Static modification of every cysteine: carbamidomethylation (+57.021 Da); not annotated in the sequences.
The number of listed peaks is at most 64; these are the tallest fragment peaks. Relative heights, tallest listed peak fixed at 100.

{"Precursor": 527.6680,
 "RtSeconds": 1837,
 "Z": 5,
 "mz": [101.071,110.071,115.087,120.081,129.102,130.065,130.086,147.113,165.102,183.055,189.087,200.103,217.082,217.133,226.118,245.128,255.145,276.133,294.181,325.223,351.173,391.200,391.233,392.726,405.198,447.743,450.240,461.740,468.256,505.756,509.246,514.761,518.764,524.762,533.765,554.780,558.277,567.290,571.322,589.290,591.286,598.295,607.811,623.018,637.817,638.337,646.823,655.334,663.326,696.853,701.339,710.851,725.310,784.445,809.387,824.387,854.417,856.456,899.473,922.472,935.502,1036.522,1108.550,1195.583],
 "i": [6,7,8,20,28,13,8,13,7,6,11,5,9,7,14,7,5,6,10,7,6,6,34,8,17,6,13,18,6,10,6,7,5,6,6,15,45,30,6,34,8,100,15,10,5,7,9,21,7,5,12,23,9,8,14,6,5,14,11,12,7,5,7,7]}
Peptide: IDRGETHLWSPQVSEDGKAHPFK, probability 99%
Precursor error: +1.9 ppm
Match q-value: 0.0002
Source protein: PDZ and LIM domain protein 3 (PDLIM3, Q53GG5)
Location: 80-102
Organism: Homo sapiens
Ion assignments: {"101.071": "Imm-Q", "110.071": "Imm-H", "120.081": "Imm-F", "129.102": "y(1)-H2O", "130.086": "y(1)-NH3", "147.113": "y(1)", "189.087": "int(SE-CO)", "217.082": "int(SE)", "217.133": "int(PF-CO)", "226.118": "int(PQ)", "245.128": "int(PF)", "294.181": "y(2)", "391.233": "y(3)", "392.726": "y(7)^2+", "405.198": "b(7)^2+", "450.240": "y(8)^2+", "461.740": "b(8)^2+", "505.756": "y(9)-H2O^2+", "514.761": "y(9)^2+", "554.780": "b(9)^2+", "558.277": "y(10)^2+", "589.290": "b(10)-H2O^2+", "598.295": "b(10)^2+", "607.811": "y(11)^2+", "637.817": "b(11)-H2O^2+", "646.823": "b(11)^2+", "663.326": "y(12)-NH3^2+", "710.851": "b(12)^2+", "784.445": "y(7)", "809.387": "b(7)", "899.473": "y(8)", "922.472": "b(8)", "1108.550": "b(9)", "1195.583": "b(10)"}

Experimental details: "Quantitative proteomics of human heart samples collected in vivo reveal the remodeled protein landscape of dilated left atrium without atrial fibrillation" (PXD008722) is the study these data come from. The sample was obtained from Homo sapiens. Experimental condition: material: right atrium biopsy; clinical group: mitral valve regurgitation; fraction: 4. The digest was prepared with trypsin. Instrument: Q Exactive; fragmentation: HCD.